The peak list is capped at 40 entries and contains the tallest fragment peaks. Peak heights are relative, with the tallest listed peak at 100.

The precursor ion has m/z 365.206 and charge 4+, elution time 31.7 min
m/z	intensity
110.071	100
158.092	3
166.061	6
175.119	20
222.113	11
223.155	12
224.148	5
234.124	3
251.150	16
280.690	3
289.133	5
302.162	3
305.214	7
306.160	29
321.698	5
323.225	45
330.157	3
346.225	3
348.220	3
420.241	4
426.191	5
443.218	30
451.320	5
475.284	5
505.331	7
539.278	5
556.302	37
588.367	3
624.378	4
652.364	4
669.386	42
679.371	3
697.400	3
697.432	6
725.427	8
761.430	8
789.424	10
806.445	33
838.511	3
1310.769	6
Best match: [TMTpro]-M[Oxidation]SIHLIHMR
Match probability: 50%
Runners-up: [TMTpro]-M[Oxidation]SLHLIHMR [50%]
The I/L forms fit the peaks equally well.
Peak annotations for the first candidate:
110.071	100	Imm-H
158.092	3	y1-NH3
166.061	6	unassigned
175.119	20	y1
222.113	11	y3^2
223.155	12	int(IH-CO)
224.148	5	unassigned
234.124	3	unassigned
251.150	16	int(IH)
280.690	3	unassigned
289.133	5	y2-NH3
302.162	3	unassigned
305.214	7	intact tag
306.160	29	y2
321.698	5	unassigned
323.225	45	unassigned
330.157	3	unassigned
346.225	3	unassigned
348.220	3	unassigned
420.241	4	unassigned
426.191	5	y3-NH3
443.218	30	y3
451.320	5	unassigned
475.284	5	b2-CH4SO
505.331	7	unassigned
539.278	5	b2
556.302	37	y4
588.367	3	b3-CH4SO
624.378	4	unassigned
652.364	4	b3
669.386	42	y5
679.371	3	unassigned
697.400	3	unassigned
697.432	6	unassigned
725.427	8	b4-CH4SO
761.430	8	a4
789.424	10	b4
806.445	33	y6
838.511	3	b5-CH4SO
1310.769	6	unassigned

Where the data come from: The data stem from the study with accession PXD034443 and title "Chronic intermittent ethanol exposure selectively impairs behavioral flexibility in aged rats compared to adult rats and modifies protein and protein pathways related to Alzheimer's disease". The sample originates from Rattus norvegicus. The sample: material: hippocampus; time: young adult (8 weeks old at start); tmt mix: ethanol gavage and water gavage rats; fraction: 12. Digest: trypsin. Source instrument: Q Exactive HF.